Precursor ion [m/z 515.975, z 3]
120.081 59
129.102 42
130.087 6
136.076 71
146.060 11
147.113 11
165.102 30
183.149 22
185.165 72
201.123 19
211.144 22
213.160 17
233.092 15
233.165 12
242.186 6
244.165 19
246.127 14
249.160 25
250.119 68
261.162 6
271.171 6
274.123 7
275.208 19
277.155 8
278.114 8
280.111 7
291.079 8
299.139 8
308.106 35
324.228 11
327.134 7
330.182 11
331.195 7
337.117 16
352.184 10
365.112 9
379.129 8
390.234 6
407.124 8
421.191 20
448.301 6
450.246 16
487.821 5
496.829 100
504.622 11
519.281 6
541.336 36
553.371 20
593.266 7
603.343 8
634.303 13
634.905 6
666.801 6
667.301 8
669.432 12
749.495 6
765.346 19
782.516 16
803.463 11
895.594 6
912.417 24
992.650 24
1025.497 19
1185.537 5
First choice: NYYLPLLKPLSPK
ID confidence: high
Elemental formula: C76H120N16O18; Monoisotopic mass: 1544.8967 Da; Intensity explained: 42%; Bonds covered: 10 of 12; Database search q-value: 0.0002; Protein: Uncharacterized protein (PSYICH_LOCUS10826, A0A9P0CZT8); Residues: 22-34
Peaks accounted for: 129.102 [y1-18]; 130.087 [y1-17]; 136.076 [imm(Y)]; 147.113 [y1]; 244.165 [y2]; 250.119 [a2]; 271.171 [y5^2]; 278.114 [b2]; 324.228 [int LPL]; 331.195 [y3]; 448.301 [y8^2]; 487.821 [y9-18^2]; 496.829 [y9^2]; 541.336 [y5]; 553.371 [y10^2]; 634.905 [y11^2]; 669.432 [y6]; 782.516 [y7]; 895.594 [y8]; 992.650 [y9]
Looks chimeric with: VIFC[Carbamidomethyl]LFMDEDKK (3+), giving 213.160 [b2]; 275.208 [y2]; 390.234 [y3]; 519.281 [y4]; 634.303 [y5]; 765.346 [y6]; 912.417 [y7]; 1025.497 [y8]

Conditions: Derived from Psylliodes chrysocephalus. Recorded for this sample: material: whole body, adult females (pool of 4). enzyme=trypsin. The measurements used Q Exactive as the mass spectrometer and HCD for fragmentation.